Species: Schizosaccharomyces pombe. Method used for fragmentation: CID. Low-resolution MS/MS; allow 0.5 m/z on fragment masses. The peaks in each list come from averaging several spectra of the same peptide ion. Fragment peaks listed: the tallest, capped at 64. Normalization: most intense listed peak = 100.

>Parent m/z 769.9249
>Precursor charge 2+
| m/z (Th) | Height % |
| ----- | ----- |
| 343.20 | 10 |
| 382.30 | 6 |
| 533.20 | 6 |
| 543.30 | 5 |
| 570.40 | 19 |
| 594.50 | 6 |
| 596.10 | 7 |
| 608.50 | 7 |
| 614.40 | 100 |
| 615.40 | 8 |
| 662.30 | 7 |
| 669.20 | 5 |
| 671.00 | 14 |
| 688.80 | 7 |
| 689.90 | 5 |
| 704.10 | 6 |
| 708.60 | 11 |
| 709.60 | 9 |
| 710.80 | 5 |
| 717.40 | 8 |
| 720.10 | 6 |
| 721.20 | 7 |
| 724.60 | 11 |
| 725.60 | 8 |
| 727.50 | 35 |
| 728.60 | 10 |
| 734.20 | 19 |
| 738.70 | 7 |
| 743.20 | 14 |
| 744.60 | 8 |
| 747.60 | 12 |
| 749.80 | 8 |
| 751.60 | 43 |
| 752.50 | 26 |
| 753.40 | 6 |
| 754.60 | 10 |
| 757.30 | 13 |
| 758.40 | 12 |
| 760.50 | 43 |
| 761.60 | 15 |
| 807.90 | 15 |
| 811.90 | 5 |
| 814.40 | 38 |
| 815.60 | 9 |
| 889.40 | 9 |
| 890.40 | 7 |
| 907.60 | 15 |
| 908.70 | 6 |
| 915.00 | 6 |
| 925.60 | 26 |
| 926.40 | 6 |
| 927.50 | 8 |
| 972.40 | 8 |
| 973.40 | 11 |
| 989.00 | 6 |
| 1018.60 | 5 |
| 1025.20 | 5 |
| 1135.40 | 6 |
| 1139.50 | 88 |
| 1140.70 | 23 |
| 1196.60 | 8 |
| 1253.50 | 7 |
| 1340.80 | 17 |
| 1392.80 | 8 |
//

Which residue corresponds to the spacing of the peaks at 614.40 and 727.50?
A gap of 113.10 fits leucine or isoleucine (L/I), residue mass 113.08.

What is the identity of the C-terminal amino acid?
It is lysine (K).

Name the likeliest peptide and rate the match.
VVSNPDLSLPSSPVK
Assignment confidence: 0.99
Lower-ranked matches: n/a

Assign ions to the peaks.
ion	m/z
y3	343.20
b4-H2O	382.30
y11++	570.40
y6	614.40
y6 M+1	615.40
y13++	671.00
y7	727.50
y7 M+1	728.60
p-H2O++	760.50
y8	814.40
y8 M+1	815.60
b9-H2O	907.60
b9-H2O M+1	908.70
b9	925.60
b9 M+1	926.40
y9	927.50
y11	1139.50
y11 M+1	1140.70
b12	1196.60
y13	1340.80
b14	1392.80

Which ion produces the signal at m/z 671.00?
Assignment for m/z 671.00: y13++, i.e. the last 13 residues (SNPDLSLPSSPVK), charge 2+.

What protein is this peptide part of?
Wings apart-like protein homolog 1 (wpl1, O94364), residues 54 to 68.